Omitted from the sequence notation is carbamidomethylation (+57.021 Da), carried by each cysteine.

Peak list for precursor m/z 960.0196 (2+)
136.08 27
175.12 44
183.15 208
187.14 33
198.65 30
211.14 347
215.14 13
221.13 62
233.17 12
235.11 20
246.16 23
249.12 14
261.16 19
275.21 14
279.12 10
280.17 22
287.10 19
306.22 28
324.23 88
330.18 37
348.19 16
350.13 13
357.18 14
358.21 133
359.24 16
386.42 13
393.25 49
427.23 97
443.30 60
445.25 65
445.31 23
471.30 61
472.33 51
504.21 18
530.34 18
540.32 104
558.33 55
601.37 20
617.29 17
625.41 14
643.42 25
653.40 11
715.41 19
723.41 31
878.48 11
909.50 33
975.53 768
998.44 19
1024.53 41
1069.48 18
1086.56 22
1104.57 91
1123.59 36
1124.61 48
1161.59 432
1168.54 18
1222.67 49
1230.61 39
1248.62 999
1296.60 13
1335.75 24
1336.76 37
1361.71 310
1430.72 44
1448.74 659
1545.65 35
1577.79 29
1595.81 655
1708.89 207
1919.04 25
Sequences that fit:
#1 LPIFSISGEPYNELLAR (99%)
Mods: none | Error: +2.4 ppm | From protein: V-type ATP synthase beta chain (atpB, A0A0B7GT84)
Fragment annotation: {"y11+": 1248.62, "y8+": 975.53, "y13+": 1448.74, "y14+": 1595.81, "y10+": 1161.59, "b2+": 211.14, "y12+": 1361.71, "a2+": 183.15, "y15+": 1708.89, "PIF internal": 358.21, "b5-H2O+": 540.32, "y9+": 1104.57, "b3+": 324.23, "PIFS internal": 445.25, "b4+": 471.30, "a4+": 443.30, "b5+": 558.33, "y4+": 472.33, "y1+": 175.12, "y13-H2O+": 1430.72, "y11-H2O+": 1230.61, "IFS-H2O internal": 330.18, "y14-H2O+": 1577.79, "b3-H2O+": 306.22, "immonium Y": 136.08, "parent+": 1919.04, "y2+": 246.16, "y9-H2O+": 1086.56, "y5+": 601.37, "FS internal": 235.11, "IF internal": 261.16, "y6+": 715.41, "EPYN internal": 504.21, "a5+": 530.34, "PYNEL internal": 617.29, "IFS internal": 348.19, "y3+": 359.24, "NEL internal": 357.18, "IF-CO internal": 233.17, "y7+": 878.48, "b6-H2O+": 653.40}

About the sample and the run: The sample: organism: Treponema phagedenis; material: cell pellet. The sample was digested using trypsin. MS/MS acquired on Q Exactive.